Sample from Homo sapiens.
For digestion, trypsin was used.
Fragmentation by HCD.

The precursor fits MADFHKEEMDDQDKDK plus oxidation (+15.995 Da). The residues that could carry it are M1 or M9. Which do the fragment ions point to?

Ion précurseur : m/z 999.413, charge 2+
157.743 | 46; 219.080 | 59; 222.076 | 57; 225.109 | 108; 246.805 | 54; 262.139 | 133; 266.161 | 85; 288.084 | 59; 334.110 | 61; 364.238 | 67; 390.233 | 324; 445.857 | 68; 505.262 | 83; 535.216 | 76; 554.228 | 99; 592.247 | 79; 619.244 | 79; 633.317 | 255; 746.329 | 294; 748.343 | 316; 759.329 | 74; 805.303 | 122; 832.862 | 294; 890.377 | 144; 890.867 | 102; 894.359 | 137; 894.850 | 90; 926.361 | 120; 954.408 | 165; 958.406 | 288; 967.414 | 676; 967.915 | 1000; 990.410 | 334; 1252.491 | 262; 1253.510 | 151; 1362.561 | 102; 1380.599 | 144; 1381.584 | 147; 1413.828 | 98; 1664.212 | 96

The observation of b6 at 746.329, y13(2+) at 832.862 and y10 at 1252.491 is consistent with M1 and inconsistent with M9. The peptide is M(ox)ADFHKEEMDDQDKDK; the site is M1.

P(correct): 0.99
What each peak is: b2 = 219.080, y2 = 262.139, int HK = 266.161, b3 = 334.110, y3 = 390.233, y4 = 505.262, y5 = 633.317, b6 = 746.329, y6 = 748.343, y12(2+) = 759.329, y13(2+) = 832.862, y14(2+) = 890.377, b15(2+) = 926.361, parent-CH4SO(2+) = 967.414, parent-CH4SO(2+) iso1 = 967.915, parent-H2O(2+) = 990.410, y10 = 1252.491, y11-H2O = 1362.561, y11 = 1380.599